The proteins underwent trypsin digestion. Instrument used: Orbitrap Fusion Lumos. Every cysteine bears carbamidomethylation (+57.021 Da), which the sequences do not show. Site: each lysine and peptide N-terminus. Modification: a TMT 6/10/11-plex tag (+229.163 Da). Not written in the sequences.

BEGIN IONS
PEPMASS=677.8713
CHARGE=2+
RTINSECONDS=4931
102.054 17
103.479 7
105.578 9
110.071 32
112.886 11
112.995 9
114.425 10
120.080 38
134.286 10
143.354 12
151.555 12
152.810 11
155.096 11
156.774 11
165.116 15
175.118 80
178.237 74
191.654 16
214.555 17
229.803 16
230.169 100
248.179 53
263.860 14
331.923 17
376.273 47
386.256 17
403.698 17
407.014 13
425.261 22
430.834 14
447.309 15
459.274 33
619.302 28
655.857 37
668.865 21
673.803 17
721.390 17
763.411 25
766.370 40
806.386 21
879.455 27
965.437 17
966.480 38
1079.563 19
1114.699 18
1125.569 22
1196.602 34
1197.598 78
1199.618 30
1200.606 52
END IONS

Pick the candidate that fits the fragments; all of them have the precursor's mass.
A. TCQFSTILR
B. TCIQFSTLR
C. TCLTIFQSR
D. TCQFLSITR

D
Looking at matched b and y ions, we get 3 for A, 3 for B, 1 for C and 6 for D.

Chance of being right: 98%
Peak labels:
175.118 → y1
619.302 → b3
766.370 → b4
879.455 → b5
966.480 → b6
1079.563 → b7
668.865 → precursor-H2O 2+
120.080 → Imm-F
230.169 → cleaved tag